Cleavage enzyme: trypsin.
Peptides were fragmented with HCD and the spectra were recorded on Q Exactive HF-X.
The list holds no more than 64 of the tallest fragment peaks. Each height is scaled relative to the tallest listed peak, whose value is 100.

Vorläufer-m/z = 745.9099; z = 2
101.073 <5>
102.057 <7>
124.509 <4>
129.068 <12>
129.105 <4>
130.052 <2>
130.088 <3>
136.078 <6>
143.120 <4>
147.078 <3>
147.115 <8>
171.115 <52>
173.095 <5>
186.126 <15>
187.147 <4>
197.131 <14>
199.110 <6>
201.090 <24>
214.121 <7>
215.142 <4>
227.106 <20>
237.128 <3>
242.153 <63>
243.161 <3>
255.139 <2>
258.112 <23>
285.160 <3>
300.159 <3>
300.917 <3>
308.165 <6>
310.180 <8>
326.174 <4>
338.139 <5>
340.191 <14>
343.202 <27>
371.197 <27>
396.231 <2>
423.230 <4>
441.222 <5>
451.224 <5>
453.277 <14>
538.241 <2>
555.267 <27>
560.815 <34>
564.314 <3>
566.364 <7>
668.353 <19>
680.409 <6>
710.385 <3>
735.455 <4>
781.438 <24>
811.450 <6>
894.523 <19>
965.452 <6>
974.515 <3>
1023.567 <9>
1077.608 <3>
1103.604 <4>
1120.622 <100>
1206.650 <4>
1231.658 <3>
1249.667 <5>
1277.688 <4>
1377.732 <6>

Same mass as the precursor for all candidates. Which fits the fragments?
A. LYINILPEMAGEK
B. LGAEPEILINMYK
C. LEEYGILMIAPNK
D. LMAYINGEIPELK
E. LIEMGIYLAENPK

Selected: B, LGAEPEILINMYK. Looking at matched b and y ions, we get 2 for A, 16 for B, 2 for C, 2 for D and 2 for E.

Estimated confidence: almost certain, 99%
Interpreted peaks: 147.12 y1, 310.18 y2, 441.22 y3, 555.27 y4, 668.35 y5, 781.44 y6, 894.52 y7, 1023.57 y8, 1120.62 y9, 560.82 y9 2+, 1249.67 y10, 1377.73 y12, 171.12 b2, 242.15 b3, 371.20 b4, 710.39 b7, 129.11 y1-H2O, 130.09 y1-NH3, 538.24 y4-NH3, 1103.60 y9-NH3, 1231.66 y10-H2O, 143.12 a2, 343.20 a4, 101.07 GA-CO internal, 129.07 GA internal, 173.10 AE-CO internal, 199.11 EP-CO internal, 201.09 AE internal, 227.11 EP internal, 258.11 GAE internal, 340.19 PEI internal, 453.28 PEIL internal, 566.36 PEILI internal, 680.41 PEILIN internal, 102.06 immonium E, 136.08 immonium Y
Further peaks fit a co-eluting peptide: NVAEDGGIALFVGTK [z=2] - 214.12 b2, 285.16 b3, 735.46 y7, 1077.61 y11, 1206.65 y12, 1277.69 y13